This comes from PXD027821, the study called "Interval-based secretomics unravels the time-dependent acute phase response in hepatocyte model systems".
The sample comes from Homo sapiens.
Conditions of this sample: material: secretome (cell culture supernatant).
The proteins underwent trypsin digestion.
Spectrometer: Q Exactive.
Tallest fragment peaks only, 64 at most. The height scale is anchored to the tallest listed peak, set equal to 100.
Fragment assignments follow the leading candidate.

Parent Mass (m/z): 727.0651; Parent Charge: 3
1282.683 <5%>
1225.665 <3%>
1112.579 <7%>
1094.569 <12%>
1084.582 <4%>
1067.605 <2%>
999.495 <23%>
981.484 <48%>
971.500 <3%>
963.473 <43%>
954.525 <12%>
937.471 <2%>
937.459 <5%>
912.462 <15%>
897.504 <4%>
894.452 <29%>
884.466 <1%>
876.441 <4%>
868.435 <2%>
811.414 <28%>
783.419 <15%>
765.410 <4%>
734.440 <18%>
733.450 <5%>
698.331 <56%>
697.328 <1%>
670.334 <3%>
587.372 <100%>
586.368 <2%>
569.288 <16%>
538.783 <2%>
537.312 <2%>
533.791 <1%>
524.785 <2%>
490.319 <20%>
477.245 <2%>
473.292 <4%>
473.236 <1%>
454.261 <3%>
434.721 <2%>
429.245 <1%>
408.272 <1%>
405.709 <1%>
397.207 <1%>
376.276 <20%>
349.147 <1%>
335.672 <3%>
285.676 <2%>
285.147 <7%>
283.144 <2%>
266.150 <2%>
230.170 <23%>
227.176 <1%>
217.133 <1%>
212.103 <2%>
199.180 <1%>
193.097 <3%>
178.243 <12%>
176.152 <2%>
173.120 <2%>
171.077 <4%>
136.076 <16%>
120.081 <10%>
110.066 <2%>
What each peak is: 376.276: y1+, 490.319: y2+, 587.372: y3+, 734.440: y4+, 897.504: y5+, 954.525: y6+, 1067.605: y7+, 454.261: b2+, 569.288: b3+, 285.147: b3++, 698.331: b4+, 811.414: b5+, 912.462: b6+, 999.495: b7+, 1112.579: b8+, 1225.665: b9+, 1282.683: b10+, 473.292: y2-NH3+, 285.676: y3-NH3++, 397.207: b5-H2O++, 894.452: b6-H2O+, 981.484: b7-H2O+, 1094.569: b8-H2O+, 670.334: a4+, 783.419: a5+, 884.466: a6+, 971.500: a7+, 1084.582: a8+, 199.180: internal LL-CO, 212.103: internal PN, 227.176: internal LL, 120.081: imm. F, 136.076: imm. Y, 230.170: intact tag
First choice: [+229.1629]-HSDELTSLLGYFPNK[+229.1629] (prob. 0.99)
Molecular formula: C94[13C]8H157N21[15N]2O29 | Calculated mass: 2178.1727 Da | Precursor mass error: +0.4 ppm | Share of listed intensity explained: 82% | Cleavages seen: 13 of 14 | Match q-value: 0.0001 | Neutral mass: 2178.173 Da